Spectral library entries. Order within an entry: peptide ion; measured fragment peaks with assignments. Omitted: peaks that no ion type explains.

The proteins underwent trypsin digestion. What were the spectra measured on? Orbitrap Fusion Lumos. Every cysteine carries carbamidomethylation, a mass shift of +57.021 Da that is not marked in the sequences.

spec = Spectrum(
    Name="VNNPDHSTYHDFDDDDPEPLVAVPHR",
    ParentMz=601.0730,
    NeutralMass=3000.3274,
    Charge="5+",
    mz_values=np.array([110.071,120.080,136.075,175.119,183.149,197.090,199.107,205.118,211.144,214.118,227.102,229.093,231.061,235.118,296.850,310.213,312.176,324.155,328.161,381.247,392.203,407.206,409.230,461.113,508.299,579.336,678.403,791.490,820.808,878.320,888.543,1028.447,1057.404,1280.528,1772.671,1869.684,1887.702]),
    intensity_values=np.array([0.06,0.02,0.17,0.14,0.18,0.02,0.05,0.04,0.16,0.08,0.10,0.02,0.02,0.03,0.04,0.09,0.03,0.03,0.03,0.09,0.07,0.03,0.46,0.02,0.13,0.46,0.47,0.13,0.02,0.04,0.34,0.04,0.09,0.09,0.16,0.19,1.00]),
    label=["immonium H","immonium F","immonium Y","y1","internal-PL-CO","b2-NH3","internal-PE-CO","y3++","internal-PL","b2","internal-PE","internal-NN","internal-DD","internal-PH","y8+++","internal-PLV","y2","internal-PEP","b3","internal-PLVA","y3-NH3","b4-H2O","y3","internal-DDDD","y4","y5","y6","y7","b14-NH3++","b15-NH3++","y8","b9","b18++","b11","b15","b16-H2O","b16"]
)
Chance of being right: 99%

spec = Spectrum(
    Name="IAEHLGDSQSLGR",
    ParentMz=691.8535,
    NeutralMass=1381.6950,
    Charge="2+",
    mz_values=np.array([110.071,157.133,158.092,175.119,185.128,223.155,232.140,239.113,249.098,251.150,267.109,314.172,320.134,338.145,380.193,415.227,423.237,432.254,451.229,526.268,536.318,560.313,564.314,647.345,736.362,762.373,801.382,802.369,819.394,932.477,1069.536,1180.569,1198.580,1208.588,1269.617,1382.691]),
    intensity_values=np.array([0.15,0.03,0.02,0.05,0.06,0.06,0.03,0.01,0.05,0.06,0.10,0.01,0.01,0.06,0.03,0.01,0.11,0.02,0.17,0.02,0.07,0.01,0.09,0.23,0.02,0.07,0.01,0.01,0.73,0.49,0.38,0.05,0.11,0.01,0.12,1.00]),
    label=["immonium H","a2","y1-NH3","y1","b2","internal-HL-CO","y2","internal-EH-CO","internal-EH-H2O","internal-HL","internal-EH","b3","internal-AEH-H2O","internal-AEH","internal-EHL","y4-NH3","a4","y4","b4","y10-H2O++","a5","y5","b5","y6","b7","y7","y8-H2O","y8-NH3","y8","y9","y10","y11-H2O","y11","b12","y12","precursor"]
)
Chance of being right: 99%

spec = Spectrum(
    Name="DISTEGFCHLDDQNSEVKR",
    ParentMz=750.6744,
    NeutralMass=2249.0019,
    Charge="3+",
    mz_values=np.array([110.071,120.080,133.043,161.091,171.076,175.119,189.087,201.123,203.102,223.155,229.118,231.098,251.150,270.104,298.097,298.139,303.213,316.151,366.178,375.151,399.187,402.282,411.181,502.188,526.208,531.324,618.355,715.376,732.402,741.835,742.328,843.436,860.458,958.459,975.487,1047.420,1072.499,1073.482,1090.511,1186.570,1203.596,1340.653,1500.678,1647.743,1704.775,1815.804,1833.812,1916.857,1934.863,2003.880,2021.891]),
    intensity_values=np.array([0.04,0.02,0.02,0.02,0.05,0.13,0.03,1.00,0.02,0.01,0.17,0.01,0.02,0.01,0.03,0.04,0.04,0.03,0.01,0.01,0.02,0.06,0.02,0.02,0.01,0.04,0.06,0.02,0.06,0.02,0.02,0.06,0.17,0.02,0.14,0.03,0.01,0.04,0.30,0.01,0.24,0.28,0.23,0.07,0.40,0.16,0.19,0.04,0.21,0.12,0.67]),
    label=["immonium H","immonium F","immonium C(cam)","internal-ST-CO","internal-ST-H2O","y1","internal-ST","a2","internal-TE-CO","internal-HL-CO","b2","internal-TE","internal-HL","internal-CH-CO","internal-CH","b3-H2O","y2","b3","internal-HLD","internal-STEG","b4-H2O","y3","internal-CHL","internal-GFCH","internal-CHLD","y4","y5","y6-NH3","y6","y12-H2O++","y12-NH3++","y7-NH3","y7","y8-NH3","y8","b9","y9-H2O","y9-NH3","y9","y10-NH3","y10","y11","y12","y13","y14","y15-H2O","y15","y16-H2O","y16","y17-H2O","y17"]
)
Chance of being right: 99%